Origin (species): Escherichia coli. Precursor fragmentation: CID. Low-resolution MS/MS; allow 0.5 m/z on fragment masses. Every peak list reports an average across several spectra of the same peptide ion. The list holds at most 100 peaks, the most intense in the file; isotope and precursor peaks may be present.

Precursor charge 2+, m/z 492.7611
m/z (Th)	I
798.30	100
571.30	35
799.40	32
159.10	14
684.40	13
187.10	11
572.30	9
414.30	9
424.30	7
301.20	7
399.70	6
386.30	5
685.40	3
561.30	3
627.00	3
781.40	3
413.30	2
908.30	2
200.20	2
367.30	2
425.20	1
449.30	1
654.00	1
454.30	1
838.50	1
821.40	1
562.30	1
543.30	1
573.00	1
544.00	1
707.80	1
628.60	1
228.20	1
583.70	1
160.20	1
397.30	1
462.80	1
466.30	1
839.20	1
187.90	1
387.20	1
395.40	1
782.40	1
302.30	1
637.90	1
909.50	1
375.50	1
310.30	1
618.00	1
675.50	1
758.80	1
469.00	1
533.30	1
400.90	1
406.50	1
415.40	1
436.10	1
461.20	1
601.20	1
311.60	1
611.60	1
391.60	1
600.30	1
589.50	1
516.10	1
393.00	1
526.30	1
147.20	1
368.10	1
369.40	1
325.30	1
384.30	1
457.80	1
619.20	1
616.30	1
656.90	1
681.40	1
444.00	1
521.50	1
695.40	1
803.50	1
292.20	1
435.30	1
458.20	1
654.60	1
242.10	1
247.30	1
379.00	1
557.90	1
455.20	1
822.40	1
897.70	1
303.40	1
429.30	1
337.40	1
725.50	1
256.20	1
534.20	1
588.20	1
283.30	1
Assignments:
- y4, 424.30
- y5, 571.30
- y6, 684.40
- y7, 798.30
- y7++, 399.70
- b2, 187.10
- b3, 301.20
- b4, 414.30
- b5, 561.30
- y7-NH3, 781.40
- a2, 159.10
- a4, 386.30
- b4 M+1, 415.40
- y4 M+1, 425.20
- b5 M+1, 562.30
- y5 M+1, 572.30
- y6 M+1, 685.40
- y7-NH3 M+1, 782.40
- y7 M+1, 799.40
Putative peptide: SVNIFGGYK
Certainty: 99%
Modifications: none
Chemical formula: C46H69N11O13
Bonds covered: 4 of 8
Protein: 3-methyl-2-oxobutanoate hydroxymethyltransferase (panB, P31057)
Protein positions: 143-151
Organism: Escherichia coli
Order not fixed by the main ion series: S1-V2, G6-K9